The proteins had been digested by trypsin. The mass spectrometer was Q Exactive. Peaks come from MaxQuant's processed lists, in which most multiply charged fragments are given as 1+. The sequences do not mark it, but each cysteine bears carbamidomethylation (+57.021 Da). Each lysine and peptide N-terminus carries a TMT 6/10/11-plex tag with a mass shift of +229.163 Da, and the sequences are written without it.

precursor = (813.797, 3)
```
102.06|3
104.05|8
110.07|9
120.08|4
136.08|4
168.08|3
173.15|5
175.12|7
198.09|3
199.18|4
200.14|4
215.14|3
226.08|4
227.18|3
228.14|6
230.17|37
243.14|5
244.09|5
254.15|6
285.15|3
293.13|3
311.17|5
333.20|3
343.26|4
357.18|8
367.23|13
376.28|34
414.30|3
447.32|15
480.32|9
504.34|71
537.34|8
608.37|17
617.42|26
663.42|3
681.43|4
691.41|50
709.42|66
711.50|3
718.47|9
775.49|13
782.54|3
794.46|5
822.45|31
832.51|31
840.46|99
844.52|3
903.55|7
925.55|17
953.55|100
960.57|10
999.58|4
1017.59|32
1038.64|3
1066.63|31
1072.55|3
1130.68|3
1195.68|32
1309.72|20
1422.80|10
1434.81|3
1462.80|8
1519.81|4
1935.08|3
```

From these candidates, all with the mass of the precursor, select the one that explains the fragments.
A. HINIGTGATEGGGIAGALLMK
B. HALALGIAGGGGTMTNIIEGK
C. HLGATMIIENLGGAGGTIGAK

Answer: C

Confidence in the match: 99%
Annotation:
376.28  y1
447.32  y2
504.34  y3
617.42  y4
718.47  y5
775.49  y6
832.51  y7
903.55  y8
960.57  y9
1017.59  y10
1130.68  y11
367.23  b1
480.32  b2
537.34  b3
608.37  b4
709.42  b5
840.46  b6
953.55  b7
1066.63  b8
1195.68  b9
1309.72  b10
1422.80  b11
999.58  y10-H2O
691.41  b5-H2O
822.45  b6-H2O
1462.80  b12-NH3
1519.81  b13-NH3
681.43  a5
925.55  a7
1038.64  a8
199.18  int II-CO
200.14  int NL-CO
215.14  int TI
226.08  int EN-H2O
227.18  int II
228.14  int NL
243.14  int IE
244.09  int EN
357.18  int IEN
102.06  immonium E
104.05  immonium M
110.07  immonium H
230.17  whole tag